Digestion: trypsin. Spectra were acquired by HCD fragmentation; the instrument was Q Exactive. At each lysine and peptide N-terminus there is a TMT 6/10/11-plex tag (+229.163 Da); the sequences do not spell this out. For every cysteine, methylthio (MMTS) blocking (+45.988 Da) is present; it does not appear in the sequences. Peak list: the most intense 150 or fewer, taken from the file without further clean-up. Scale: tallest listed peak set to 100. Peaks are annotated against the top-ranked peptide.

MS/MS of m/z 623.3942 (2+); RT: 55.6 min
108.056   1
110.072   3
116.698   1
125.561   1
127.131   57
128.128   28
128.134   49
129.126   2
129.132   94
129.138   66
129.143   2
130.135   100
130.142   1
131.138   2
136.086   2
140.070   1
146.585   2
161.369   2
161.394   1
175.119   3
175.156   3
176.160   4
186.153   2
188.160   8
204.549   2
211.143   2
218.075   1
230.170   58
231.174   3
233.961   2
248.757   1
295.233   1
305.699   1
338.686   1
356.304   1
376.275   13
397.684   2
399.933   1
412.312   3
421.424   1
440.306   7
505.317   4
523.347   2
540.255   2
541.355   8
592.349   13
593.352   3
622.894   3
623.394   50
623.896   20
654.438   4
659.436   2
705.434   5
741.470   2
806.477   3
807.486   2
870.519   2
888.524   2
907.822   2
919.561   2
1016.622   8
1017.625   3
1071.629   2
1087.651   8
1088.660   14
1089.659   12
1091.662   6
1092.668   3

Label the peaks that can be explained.
  127.131 tag reporter
  128.128 tag reporter
  128.134 tag reporter
  129.126 tag reporter
  129.132 tag reporter
  129.138 tag reporter
  129.143 tag reporter
  130.135 tag reporter
  130.142 tag reporter
  131.138 tag reporter
  230.170 intact tag
  231.174 intact tag isotope
  376.275 y1
  412.312 a2
  440.306 b2
  505.317 y2
  523.347 b3-H2O
  541.355 b3
  592.349 y3
  593.352 y3 isotope
  623.394 parent²⁺
  623.896 parent²⁺ isotope
  654.438 b4
  705.434 y4
  741.470 b5
  806.477 y5
  807.486 y5 isotope
  870.519 b6
  919.561 y6

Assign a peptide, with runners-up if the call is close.
PLTLSEK
Certainty: near certain, 99%
Lower-ranked matches: n/a